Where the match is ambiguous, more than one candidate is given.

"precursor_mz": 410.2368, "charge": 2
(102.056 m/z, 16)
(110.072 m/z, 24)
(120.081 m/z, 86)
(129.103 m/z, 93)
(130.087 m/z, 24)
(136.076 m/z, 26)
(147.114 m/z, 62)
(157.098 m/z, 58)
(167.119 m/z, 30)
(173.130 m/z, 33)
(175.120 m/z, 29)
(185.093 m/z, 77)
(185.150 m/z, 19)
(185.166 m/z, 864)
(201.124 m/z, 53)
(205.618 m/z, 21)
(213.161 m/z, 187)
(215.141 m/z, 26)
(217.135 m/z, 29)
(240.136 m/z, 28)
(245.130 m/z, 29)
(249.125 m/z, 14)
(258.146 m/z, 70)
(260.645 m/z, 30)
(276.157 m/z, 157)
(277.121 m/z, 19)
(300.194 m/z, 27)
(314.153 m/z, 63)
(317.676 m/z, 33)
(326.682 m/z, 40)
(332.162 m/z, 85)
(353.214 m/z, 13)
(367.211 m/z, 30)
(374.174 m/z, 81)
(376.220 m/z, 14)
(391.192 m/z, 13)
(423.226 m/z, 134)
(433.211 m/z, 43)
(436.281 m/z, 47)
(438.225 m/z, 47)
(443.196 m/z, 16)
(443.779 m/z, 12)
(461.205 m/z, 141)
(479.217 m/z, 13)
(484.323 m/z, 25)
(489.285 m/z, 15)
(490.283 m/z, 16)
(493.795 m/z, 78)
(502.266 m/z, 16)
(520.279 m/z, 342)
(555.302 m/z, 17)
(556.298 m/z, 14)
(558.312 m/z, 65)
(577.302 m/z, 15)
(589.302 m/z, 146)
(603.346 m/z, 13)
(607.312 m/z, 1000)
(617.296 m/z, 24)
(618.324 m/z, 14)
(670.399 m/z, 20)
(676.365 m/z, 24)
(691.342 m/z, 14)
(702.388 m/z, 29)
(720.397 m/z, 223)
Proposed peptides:
- VISPFEK, probability 0.99
Molecular formula: C39H62N8O11
Error: +6.4 ppm
Cleavages seen: 6 of 6
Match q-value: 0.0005
Source protein: ATP-dependent zinc metalloprotease FtsH (ftsH, A0A8S0W6J9)
Location: 407-413
Organism: Acididesulfobacillus acetoxydans
Order taken from the database: none
Assignments: [(102.056, "Imm-E"), (120.081, "Imm-F"), (129.103, "y1-H2O"), (130.087, "y1-NH3"), (147.114, "y1"), (157.098, "int(SP-CO)"), (173.130, "int(IS-CO)"), (185.093, "int(SP)"), (185.166, "a2"), (201.124, "int(IS)"), (213.161, "b2"), (217.135, "int(PF-CO)"), (245.130, "int(PF)"), (249.125, "int(FE-CO)"), (258.146, "y2-H2O"), (260.645, "y4++"), (276.157, "y2"), (277.121, "int(FE)"), (300.194, "b3"), (314.153, "int(SPF-H2O)"), (332.162, "int(SPF)"), (374.174, "int(PFE)"), (423.226, "y3"), (461.205, "int(SPFE)"), (502.266, "y4-H2O"), (520.279, "y4"), (589.302, "y5-H2O"), (607.312, "y5"), (702.388, "y6-H2O"), (720.397, "y6")]

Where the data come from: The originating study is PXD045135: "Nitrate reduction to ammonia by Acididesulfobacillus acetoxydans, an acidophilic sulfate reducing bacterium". Sample: Acididesulfobacillus acetoxydans. Sample conditions: strain: DSM 29876; material: cells; medium: anoxic basal medium with glycerol and yeast extract; time: mid-exponential phase; treatment: sulfate as electron acceptor (20 mM sulfate). The peptides result from digestion with trypsin. Mass spectrometer: Orbitrap Exploris 480. Fragmentation method: HCD.